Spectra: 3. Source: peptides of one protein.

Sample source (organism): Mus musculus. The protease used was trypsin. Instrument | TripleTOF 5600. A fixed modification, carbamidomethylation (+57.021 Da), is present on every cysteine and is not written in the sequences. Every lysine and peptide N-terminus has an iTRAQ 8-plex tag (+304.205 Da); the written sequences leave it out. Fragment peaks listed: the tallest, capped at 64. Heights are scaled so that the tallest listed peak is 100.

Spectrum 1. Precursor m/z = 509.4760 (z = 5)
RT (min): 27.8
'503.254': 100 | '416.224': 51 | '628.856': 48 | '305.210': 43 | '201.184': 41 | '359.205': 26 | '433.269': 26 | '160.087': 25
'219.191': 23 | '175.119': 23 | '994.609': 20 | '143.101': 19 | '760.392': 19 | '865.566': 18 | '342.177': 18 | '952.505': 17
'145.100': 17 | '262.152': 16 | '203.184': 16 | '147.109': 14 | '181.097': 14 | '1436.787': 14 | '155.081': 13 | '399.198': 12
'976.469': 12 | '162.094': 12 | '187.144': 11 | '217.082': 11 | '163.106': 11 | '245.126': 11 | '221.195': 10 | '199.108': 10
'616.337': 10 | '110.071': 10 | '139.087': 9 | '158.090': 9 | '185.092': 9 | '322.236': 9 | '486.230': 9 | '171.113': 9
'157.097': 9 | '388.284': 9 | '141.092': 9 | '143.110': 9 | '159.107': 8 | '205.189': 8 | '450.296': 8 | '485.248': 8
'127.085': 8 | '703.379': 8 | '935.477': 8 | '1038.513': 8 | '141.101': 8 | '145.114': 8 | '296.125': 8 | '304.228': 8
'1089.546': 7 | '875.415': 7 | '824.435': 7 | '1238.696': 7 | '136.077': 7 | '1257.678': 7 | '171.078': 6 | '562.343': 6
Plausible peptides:
#1 QKEFDPTITDGSLSGPSR - firm, 99%
Interpreted peaks: y1 +R = 175.119; y2 +S = 262.152; y3 +P = 359.205; y4 +G = 416.224; y5 +S = 503.254; y6 +L = 616.337; y7 +S = 703.379; y8 +G = 760.392; y9 +D = 875.415; y10 +T = 976.469; y11 +I = 1089.546; b1 +Q = 433.269; b2 +K = 865.566; b3 +E = 994.609; b5++ +FD = 628.856; y1-NH3 = 158.090; y2-NH3 = 245.126; y3-NH3 = 342.177; y4-NH3 = 399.198; y5-H2O = 485.248; y5-NH3 = 486.230; b4-H2O++ = 562.343; b5-H2O = 1238.696; b7-H2O = 1436.787; int. GP-CO = 127.085; int. GP = 155.081; int. PS-CO = 157.097; int. PT-CO = 171.113; int. PT-H2O = 181.097; int. PS = 185.092; int. PT = 199.108; int. TD = 217.082; cleaved tag = 305.210

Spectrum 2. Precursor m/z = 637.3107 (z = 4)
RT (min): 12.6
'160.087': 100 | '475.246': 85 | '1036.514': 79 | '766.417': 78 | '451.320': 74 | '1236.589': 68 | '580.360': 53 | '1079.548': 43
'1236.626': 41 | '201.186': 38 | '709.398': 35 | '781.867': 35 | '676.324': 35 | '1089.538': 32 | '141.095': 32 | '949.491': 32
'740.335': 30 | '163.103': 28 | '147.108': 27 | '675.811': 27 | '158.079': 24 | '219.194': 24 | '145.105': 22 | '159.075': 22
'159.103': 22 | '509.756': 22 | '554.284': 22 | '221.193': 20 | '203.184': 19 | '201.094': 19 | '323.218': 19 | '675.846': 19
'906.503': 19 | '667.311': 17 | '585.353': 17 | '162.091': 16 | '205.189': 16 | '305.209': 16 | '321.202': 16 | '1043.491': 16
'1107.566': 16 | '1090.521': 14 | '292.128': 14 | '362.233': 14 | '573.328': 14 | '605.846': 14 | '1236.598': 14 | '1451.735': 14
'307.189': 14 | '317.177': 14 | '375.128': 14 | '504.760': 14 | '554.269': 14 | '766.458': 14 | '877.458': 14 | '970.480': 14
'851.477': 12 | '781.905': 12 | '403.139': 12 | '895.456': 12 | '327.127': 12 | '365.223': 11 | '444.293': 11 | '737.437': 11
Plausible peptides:
#1 RMQNDSAENETAEGEEK - firm, 99%
Interpreted peaks: y1 +K = 451.320; y2 +E = 580.360; y3 +E = 709.398; y4 +G = 766.417; y5 +E = 895.456; b5 = 949.491; b5++ = 475.246; b6 +S = 1036.514; b7 +A = 1107.566; b7++ = 554.284; b8 +E = 1236.598; b9++ +N = 675.811; b10++ +E = 740.335; y5-H2O = 877.458; b6-H2O++ = 509.756; b7-H2O = 1089.538; b7-NH3 = 1090.521; b9-NH3++ = 667.311; b11-H2O++ = 781.867; int. SA = 159.075

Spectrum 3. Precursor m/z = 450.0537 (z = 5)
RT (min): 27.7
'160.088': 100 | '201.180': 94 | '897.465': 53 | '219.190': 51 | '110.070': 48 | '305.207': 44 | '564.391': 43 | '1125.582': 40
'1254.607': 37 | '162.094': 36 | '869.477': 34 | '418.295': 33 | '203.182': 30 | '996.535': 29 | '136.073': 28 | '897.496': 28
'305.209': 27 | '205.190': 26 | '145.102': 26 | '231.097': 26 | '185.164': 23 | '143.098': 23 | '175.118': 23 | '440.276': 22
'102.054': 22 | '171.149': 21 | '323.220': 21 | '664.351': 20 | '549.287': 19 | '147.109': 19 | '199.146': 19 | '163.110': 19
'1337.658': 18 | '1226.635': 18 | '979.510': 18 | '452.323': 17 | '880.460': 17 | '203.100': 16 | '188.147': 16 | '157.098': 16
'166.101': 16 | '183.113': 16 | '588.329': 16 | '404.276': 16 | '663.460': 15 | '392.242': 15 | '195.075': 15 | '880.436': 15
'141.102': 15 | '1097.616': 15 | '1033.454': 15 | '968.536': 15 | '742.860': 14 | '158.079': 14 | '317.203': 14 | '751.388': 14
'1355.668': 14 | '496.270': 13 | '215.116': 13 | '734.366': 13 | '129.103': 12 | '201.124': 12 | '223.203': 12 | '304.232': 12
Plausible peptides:
#1 SGRYEVEETEVVIK - firm, 99%
Interpreted peaks: y2 +IK = 564.391; y3 +V = 663.460; b1 +S = 392.242; b5 = 897.465; b6 +V = 996.535; b7 +E = 1125.582; b8 +E = 1254.607; b9 +T = 1355.668; b10++ +E = 742.860; b3-NH3 = 588.329; b4-NH3 = 751.388; b5-NH3 = 880.436; b6-NH3 = 979.510; b9-H2O = 1337.658; a5 = 869.477; a6 = 968.536; imm. E = 102.054; imm. Y = 136.073; cleaved tag = 305.209

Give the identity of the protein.
Caldesmon 1 (Cald1, E9QA15).

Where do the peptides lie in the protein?
QKEFDPTITDGSLSGPSR (118-135), RMQNDSAENETAEGEEK (136-152), SGRYEVEETEVVIK (157-170).

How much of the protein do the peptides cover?
Covered: 49 of 768 residues = 6%.